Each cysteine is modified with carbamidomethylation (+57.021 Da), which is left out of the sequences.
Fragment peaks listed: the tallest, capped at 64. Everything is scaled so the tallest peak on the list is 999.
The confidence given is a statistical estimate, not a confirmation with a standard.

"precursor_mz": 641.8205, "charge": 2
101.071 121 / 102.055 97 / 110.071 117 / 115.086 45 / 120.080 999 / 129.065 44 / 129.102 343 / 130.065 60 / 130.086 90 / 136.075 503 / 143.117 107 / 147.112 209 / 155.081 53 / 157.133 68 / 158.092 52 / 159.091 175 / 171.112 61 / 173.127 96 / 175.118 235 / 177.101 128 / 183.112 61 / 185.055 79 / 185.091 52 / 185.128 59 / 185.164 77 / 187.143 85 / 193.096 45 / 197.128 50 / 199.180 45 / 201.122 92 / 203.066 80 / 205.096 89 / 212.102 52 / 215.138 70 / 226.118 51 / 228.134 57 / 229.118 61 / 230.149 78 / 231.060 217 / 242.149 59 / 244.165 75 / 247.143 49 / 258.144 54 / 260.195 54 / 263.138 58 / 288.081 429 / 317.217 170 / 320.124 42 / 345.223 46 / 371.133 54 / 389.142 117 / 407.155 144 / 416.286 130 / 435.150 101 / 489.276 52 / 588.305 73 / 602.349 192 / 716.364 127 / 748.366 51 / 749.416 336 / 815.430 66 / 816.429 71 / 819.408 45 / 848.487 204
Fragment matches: 120.080 -> Imm-F, 288.081 -> b3, 129.102 -> y1-18, 749.416 -> y7, 231.060 -> b2, 147.112 -> y1, 848.487 -> y8, 602.349 -> y6, 317.217 -> y3, 407.155 -> a4, 416.286 -> y4, 177.101 -> int. GF-28, 143.117 -> int. GL-28, 435.150 -> b4, 102.055 -> Imm-E, 201.122 -> int. EV-28, 130.086 -> y1-17, 205.096 -> int. GF, 203.066 -> a2, 229.118 -> int. EV, 171.112 -> int. GL, 260.195 -> y2, 489.276 -> y9-18(2+), 247.143 -> int. FV, 320.124 -> int. DGF
ID: DDGFVFGEVGLK (prob. 99%)
Chemical formula: C59H87N13O19 | Calculated monoisotopic mass: 1281.6241 Da | Precursor error: +1.8 ppm | Share of listed intensity explained: 57% | Bond coverage: 9 of 11 | Species: Phaeodactylum tricornutum | Measured neutral mass: 1281.626 Da | Residues the ladder does not order: G7-E8

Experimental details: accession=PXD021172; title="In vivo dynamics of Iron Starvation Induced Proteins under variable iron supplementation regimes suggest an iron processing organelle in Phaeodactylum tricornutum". The sample comes from Phaeodactylum tricornutum. Recorded for this sample: material: cells. enzyme=trypsin. The measurements were made on Q Exactive Plus.